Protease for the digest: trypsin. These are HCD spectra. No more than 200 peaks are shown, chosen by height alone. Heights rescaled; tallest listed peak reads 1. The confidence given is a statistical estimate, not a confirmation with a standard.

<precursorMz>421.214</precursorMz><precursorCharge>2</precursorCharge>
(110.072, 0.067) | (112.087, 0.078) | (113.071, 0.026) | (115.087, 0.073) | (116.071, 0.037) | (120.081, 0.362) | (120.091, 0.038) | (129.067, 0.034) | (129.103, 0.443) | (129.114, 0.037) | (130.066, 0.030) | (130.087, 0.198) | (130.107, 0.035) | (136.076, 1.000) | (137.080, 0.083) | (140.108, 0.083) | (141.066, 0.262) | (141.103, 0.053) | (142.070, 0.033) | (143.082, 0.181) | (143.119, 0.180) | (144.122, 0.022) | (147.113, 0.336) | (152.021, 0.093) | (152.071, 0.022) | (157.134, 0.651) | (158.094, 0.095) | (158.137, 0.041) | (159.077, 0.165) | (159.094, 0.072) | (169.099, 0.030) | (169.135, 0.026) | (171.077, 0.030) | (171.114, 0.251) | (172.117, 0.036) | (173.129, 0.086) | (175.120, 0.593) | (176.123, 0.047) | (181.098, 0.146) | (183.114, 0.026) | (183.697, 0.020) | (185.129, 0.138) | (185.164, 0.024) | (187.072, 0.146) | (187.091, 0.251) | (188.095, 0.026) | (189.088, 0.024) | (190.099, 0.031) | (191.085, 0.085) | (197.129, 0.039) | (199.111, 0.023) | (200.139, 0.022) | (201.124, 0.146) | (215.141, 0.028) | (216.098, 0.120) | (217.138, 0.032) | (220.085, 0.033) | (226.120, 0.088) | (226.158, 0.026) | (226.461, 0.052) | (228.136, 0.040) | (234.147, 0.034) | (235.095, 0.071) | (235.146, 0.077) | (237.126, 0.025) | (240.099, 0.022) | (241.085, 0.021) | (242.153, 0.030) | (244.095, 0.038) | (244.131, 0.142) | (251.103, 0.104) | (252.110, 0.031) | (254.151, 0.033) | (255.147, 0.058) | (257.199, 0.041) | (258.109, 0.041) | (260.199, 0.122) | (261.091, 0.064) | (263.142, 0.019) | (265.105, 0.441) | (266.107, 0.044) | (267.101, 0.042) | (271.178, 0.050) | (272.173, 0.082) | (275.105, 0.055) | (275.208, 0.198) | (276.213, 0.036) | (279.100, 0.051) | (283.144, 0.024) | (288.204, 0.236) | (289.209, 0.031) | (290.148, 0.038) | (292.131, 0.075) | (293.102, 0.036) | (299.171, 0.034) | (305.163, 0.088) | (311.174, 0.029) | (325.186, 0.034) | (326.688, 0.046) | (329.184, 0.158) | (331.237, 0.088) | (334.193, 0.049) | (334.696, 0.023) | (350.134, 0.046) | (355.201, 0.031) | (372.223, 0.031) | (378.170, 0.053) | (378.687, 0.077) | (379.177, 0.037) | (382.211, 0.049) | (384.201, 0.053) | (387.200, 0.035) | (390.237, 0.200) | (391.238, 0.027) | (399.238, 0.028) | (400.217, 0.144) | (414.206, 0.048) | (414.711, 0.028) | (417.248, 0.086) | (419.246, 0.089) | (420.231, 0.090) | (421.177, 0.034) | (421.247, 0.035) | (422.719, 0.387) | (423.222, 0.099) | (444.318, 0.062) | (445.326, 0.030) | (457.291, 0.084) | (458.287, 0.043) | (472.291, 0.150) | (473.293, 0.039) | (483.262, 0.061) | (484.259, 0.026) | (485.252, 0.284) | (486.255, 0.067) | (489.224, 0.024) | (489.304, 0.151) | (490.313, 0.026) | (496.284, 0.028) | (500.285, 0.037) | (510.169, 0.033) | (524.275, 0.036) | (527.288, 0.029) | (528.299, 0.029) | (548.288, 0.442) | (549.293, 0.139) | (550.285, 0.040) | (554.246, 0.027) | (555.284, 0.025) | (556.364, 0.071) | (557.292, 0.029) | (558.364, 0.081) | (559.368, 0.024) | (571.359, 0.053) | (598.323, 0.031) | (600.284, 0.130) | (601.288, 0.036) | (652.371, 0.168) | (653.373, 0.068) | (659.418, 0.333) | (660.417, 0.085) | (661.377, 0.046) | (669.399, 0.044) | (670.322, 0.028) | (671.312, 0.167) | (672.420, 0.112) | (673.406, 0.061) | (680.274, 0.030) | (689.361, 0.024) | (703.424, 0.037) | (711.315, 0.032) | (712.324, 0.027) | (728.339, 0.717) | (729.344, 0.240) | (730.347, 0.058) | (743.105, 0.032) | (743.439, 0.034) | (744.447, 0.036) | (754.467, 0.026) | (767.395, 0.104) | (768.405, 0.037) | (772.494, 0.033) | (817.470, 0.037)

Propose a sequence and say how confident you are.
LGADYFR (confidence 95%)

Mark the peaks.
Imm-R-NH3 (112.09), Imm-F (120.08), Imm-R (129.11), Imm-Y (136.08), Imm-Y M+1 (137.08), a2 (143.12), a2 M+1 (144.12), y1-NH3 (158.09), b2 (171.11), b2 M+1 (172.12), y1 (175.12), y1 M+1 (176.12), b3 (242.15), internal GAD (244.10), y4-NH3^2 (292.13), y2-NH3 (305.16), internal ADY (350.13), y3 (485.25), y3 M+1 (486.26), y4 (600.28), y4 M+1 (601.29), y5 (671.31), y6-NH3 (711.32), y6-NH3 M+1 (712.32), y6 (728.34), y6 M+1 (729.34), y6 M+2 (730.35)

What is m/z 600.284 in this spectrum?
The ion y4 gives the peak at m/z 600.284; it corresponds to the last 4 residues (DYFR), charge 1+.